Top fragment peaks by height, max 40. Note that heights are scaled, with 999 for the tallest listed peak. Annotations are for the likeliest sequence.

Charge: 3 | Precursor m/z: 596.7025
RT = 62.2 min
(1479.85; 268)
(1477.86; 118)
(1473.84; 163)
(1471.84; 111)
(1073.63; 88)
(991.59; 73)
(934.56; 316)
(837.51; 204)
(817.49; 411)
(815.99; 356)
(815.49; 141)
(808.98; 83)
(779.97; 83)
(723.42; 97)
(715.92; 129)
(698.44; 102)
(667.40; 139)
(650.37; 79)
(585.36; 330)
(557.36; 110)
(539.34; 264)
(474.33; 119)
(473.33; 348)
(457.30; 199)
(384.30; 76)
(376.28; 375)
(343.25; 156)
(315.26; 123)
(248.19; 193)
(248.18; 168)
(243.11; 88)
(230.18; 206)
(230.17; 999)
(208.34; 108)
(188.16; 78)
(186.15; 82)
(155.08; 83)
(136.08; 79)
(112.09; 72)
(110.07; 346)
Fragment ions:
  230.17 intact tag
  376.28 y1
  585.36 b3
  934.56 y6
  539.34 y2
  457.30 b2
  343.25 b1
  667.40 y3
  315.26 a1
  557.36 a3
  698.44 b4
  723.42 y10(2+)
  1073.63 y7-NH3
  136.08 imm(Y)
  650.37 y3-NH3
  991.59 b7-NH3
  112.09 imm(R-NH3)
Best candidate: [+229.1629]-LNQIRPGLQYK[+229.1629] 99%
Molecular formula: C76[13C]8H140N20[15N]2O20
Share of listed intensity explained: 48%
Species: Homo sapiens
Residues whose order the peaks leave open: P6-L8

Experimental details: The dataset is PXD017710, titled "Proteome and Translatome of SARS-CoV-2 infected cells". Biological source: Homo sapiens. Sample conditions: run type: fraction series; material: cells; fraction: 8. The digesting enzyme was trypsin. Which instrument and fragmentation? Q Exactive HF and HCD.